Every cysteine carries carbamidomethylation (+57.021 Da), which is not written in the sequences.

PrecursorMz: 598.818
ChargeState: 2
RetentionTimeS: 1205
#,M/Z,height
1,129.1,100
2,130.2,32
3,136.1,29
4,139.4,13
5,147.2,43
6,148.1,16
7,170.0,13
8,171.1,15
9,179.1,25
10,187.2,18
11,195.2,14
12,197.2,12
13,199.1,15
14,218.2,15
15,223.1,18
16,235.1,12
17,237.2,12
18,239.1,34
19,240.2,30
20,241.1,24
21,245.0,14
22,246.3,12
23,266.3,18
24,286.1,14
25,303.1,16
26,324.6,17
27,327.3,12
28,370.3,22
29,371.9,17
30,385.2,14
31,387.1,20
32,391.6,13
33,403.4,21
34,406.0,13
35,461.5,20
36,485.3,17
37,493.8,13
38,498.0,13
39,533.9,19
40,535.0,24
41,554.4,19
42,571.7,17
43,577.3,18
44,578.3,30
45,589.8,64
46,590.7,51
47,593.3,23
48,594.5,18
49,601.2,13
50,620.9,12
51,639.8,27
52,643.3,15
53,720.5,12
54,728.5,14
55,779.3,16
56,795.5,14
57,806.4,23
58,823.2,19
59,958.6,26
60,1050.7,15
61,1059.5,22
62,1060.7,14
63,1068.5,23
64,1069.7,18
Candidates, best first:
* YARYSPRQR 0.55
* HTLNQIDEVK 0.15
The evidence is split between these peptides.
Ion assignments, assuming the first: b2 at 235.1, y2-NH3 at 286.1, y2 at 303.1, b4 at 554.4, p-H2O++ at 589.8, y5 at 643.3, y6 at 806.4

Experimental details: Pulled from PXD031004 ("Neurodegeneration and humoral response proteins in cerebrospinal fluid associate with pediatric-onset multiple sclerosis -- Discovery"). The sample was taken from Homo sapiens. The sample: material: cerebrospinal fluid; time: first demyelinating attack. The digest was prepared with trypsin. Spectra from Orbitrap Fusion. MS2 resolution: low (0.5 m/z tolerance).